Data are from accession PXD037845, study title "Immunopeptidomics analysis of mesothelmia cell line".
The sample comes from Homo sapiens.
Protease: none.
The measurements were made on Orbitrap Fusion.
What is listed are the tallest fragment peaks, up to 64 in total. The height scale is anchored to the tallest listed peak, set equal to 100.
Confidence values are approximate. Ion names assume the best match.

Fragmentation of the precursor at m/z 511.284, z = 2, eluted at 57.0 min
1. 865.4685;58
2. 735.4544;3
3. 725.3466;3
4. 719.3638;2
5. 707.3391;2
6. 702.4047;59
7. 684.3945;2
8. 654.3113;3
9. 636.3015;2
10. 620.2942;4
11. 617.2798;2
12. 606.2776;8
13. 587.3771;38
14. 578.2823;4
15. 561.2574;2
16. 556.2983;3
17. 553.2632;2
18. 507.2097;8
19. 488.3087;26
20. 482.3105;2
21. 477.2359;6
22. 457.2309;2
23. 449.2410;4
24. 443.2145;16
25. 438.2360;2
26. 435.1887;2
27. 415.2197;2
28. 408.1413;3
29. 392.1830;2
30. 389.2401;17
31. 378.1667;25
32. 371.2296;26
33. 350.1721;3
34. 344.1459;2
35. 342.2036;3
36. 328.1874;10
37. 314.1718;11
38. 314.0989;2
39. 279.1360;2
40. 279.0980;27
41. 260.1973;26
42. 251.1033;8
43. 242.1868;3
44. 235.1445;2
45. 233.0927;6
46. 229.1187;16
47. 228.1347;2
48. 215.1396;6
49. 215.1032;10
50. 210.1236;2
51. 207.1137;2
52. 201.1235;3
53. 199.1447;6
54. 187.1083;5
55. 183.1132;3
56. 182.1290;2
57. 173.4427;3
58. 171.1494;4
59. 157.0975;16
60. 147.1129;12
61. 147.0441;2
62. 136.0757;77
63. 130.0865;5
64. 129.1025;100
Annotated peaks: a2 129.1025 | immonium Y 136.0757 | y6 702.4047 | y7 865.4685 | y5 587.3771 | YD internal 279.0980 | y2 260.1973 | y3-18 371.2296 | y4 488.3087 | VYD internal 378.1667 | y3 389.2401 | VE internal 229.1187 | DVVE internal 443.2145 | b2 157.0975 | y1 147.1129 | DVV internal 314.1718 | DV internal 215.1032 | VVE internal 328.1874 | YD-28 internal 251.1033 | VYDV internal 477.2359 | VV internal 199.1447 | y1-17 130.0865 | DV-28 internal 187.1083 | VV-28 internal 171.1494 | y2-18 242.1868 | VEL internal 342.2036 | VE-28 internal 201.1235 | y6-18 684.3945 | b4 435.1887
Possible peptides:
1. GVYDVVELK (prob. 0.99)
Modifications: none; Calculated monoisotopic mass: 1020.5492 Da; Bonds covered: 7 of 8; From protein: Cleavage and polyadenylation specificity factor subunit 7 (CPSF7, Q8N684); Taxon: Homo sapiens